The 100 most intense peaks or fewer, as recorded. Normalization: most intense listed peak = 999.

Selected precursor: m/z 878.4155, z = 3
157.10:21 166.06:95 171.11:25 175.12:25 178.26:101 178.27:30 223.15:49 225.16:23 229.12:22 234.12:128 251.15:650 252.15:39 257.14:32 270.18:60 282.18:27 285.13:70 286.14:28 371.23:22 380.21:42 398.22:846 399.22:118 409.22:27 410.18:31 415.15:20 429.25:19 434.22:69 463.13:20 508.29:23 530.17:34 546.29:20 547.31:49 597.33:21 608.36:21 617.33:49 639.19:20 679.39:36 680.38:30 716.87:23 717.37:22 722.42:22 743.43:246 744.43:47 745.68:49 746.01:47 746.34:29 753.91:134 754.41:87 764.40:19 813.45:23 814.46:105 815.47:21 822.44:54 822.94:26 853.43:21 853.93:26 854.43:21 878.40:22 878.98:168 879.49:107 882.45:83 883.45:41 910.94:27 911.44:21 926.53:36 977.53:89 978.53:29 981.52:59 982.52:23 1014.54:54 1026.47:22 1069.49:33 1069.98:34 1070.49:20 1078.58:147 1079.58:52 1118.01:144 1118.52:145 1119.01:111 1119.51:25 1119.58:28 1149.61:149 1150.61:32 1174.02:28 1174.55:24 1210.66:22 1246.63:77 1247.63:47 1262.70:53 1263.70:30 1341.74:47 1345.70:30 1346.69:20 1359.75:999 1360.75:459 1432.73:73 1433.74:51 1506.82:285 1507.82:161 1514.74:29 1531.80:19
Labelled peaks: y1 +R 175.12 | y3 +SF 409.22 | y4 +V 508.29 | y6 +TI 722.42 | y7 +C[Carbamidomethyl] 882.45 | y8 +V 981.52 | y10 +QH 1246.63 | y11 +V 1345.70 | y12 +S 1432.73 | y12++ 716.87 | y13 +V 1531.80 | y14++ +C[Propionamide] 853.43 | y15++ +D 910.94 | y18++ +SDD 1069.49 | y19++ +P 1118.01 | b2 +LG 171.11 | b3 +V 270.18 | y20-NH3++ 1174.02 | y12++ M+1 717.37 | y14++ M+1 853.93 | y14++ M+2 854.43 | y7 M+1 883.45 | y15++ M+1 911.44 | y8 M+1 982.52 | y18++ M+1 1069.98 | y18++ M+2 1070.49 | y19++ M+1 1118.52 | y19++ M+2 1119.01 | y19++ M+3 1119.51 | y10 M+1 1247.63 | y12 M+1 1433.74
Candidates:
  LGVEPSDDDC[Propionamide]VSVQHVC[Carbamidomethyl]TIVSFR (0.40)
Observed mass: 2632.225 Da

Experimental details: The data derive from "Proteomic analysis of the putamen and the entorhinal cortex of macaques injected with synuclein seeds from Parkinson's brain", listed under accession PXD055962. The sample: organism: Papio (baboon). The digestion used trypsin. The fragmentation method was HCD, and the measurements were made on Orbitrap Fusion Lumos.